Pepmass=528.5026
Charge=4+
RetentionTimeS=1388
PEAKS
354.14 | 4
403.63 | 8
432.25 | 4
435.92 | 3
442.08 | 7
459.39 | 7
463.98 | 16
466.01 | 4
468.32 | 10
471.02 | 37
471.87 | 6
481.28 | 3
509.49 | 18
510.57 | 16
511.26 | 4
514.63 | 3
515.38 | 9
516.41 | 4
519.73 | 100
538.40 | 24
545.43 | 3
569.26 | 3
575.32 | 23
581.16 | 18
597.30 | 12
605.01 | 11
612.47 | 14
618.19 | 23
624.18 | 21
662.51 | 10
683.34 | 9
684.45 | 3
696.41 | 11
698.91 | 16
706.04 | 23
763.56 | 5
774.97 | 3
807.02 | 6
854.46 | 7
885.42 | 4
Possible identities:
1. QIEQSDSDYDKEKLQER [99%]
Modified residues: none
Chemical formula: C87H139N25O36
Monoisotopic mass: 2109.9815 Da
Precursor error: -0.1 ppm
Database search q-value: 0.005
Measured neutral mass: 2109.981 Da
Marked peaks:
y11+++: 471.02
y13+++: 538.40
y11++: 706.04
y15+++: 624.18
y14+++: 581.16
y12+++: 509.49
y9++: 605.01
y10++: 662.51
b6-H2O: 683.34
y9+++: 403.63
y13++: 807.02
y12++: 763.56
y7++: 466.01
b8-H2O: 885.42
y3: 432.25
b3-NH3: 354.14
b6-H2O iso1: 684.45
b4-H2O: 481.28
b5-NH3: 569.26
y4: 545.43

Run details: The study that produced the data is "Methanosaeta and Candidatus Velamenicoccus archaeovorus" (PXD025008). Sample details: run type: fraction series; organism: Methanosaeta and Candidatus Velamenicoccus archaeovorus (enrichment culture); material: cells; medium: methanogenic medium with limonene as carbon source; extract: 10 000 S pellet (10kS cells); fraction: gel slice 01. Proteolysis was carried out with trypsin. Setup: LTQ Orbitrap Velos, CID. Fragments were measured at unit resolution, so match them within 0.5 m/z.